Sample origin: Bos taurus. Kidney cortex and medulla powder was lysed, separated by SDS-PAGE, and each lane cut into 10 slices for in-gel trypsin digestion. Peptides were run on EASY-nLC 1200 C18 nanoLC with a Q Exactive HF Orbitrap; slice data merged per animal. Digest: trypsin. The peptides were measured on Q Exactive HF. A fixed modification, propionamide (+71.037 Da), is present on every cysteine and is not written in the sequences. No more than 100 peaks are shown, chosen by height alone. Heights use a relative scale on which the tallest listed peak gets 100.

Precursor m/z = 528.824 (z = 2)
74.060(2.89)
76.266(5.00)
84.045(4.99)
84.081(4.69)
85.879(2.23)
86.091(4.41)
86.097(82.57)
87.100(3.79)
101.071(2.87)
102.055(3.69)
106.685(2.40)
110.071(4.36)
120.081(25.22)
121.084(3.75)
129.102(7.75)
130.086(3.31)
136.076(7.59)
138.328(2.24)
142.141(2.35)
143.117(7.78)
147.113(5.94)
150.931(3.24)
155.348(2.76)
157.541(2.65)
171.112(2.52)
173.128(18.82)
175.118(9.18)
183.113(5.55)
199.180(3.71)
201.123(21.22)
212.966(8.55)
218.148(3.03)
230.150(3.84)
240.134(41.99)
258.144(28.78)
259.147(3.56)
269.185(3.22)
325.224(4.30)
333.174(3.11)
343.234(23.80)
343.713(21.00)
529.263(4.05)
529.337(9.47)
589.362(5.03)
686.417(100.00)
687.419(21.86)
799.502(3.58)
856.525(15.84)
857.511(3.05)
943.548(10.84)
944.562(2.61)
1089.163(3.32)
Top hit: LSGLPSLLTR 99%
Chemical formula: C47H85N13O14
Bonds covered: 6 of 9
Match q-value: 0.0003
Protein's organism: Bos taurus
Residues whose order the peaks leave open: S6-T9
Fragment ions:
* 74.060 = immonium T
* 86.097 = immonium L/I
* 87.100 = immonium L/I 13C
* 143.117 = int GL-CO
* 171.112 = int GL
* 173.128 = a2
* 175.118 = y1
* 183.113 = b2-H2O
* 201.123 = b2
* 230.150 = a3
* 240.134 = b3-H2O
* 258.144 = b3
* 259.147 = b3 13C
* 343.713 = y6(2+)
* 589.362 = y5
* 686.417 = y6
* 687.419 = y6 13C
* 799.502 = y7
* 856.525 = y8
* 943.548 = y9